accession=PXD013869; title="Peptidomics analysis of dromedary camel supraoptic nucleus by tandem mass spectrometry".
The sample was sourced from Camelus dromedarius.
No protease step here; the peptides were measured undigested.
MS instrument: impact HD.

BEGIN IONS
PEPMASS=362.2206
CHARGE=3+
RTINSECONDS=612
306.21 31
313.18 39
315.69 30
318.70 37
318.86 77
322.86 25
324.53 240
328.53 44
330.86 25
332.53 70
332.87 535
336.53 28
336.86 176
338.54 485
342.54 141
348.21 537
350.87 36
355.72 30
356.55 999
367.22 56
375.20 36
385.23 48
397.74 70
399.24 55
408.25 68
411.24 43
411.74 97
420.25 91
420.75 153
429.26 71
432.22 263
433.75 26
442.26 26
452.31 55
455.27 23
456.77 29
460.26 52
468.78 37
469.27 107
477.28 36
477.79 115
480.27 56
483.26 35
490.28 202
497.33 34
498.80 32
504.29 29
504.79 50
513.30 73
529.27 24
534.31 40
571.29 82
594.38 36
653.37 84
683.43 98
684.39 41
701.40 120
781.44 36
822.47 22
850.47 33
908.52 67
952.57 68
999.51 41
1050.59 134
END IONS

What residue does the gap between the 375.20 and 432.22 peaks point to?
Delta = 57.02; match: glycine (G) (residue mass 57.02).

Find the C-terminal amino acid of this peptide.
Alanine (A).

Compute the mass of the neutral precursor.
Subtract 1.00728 from the m/z and multiply the result by 3: 1083.640 Da.

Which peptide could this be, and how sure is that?
1) ARRIRGERA [99%]

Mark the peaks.
375.20 is y3 | 432.22 is y4 | 701.40 is y6 | 429.26 is y7²⁺ | 338.54 is y8³⁺ | 497.33 is b4 | 420.25 is b7²⁺ | 571.29 is y5-NH3 | 420.75 is y7-NH3²⁺ | 498.80 is y8-NH3²⁺ | 367.22 is b3-NH3 | 822.47 is b7-NH3 | 411.74 is b7-NH3²⁺ | 356.55 is precursor-NH3³⁺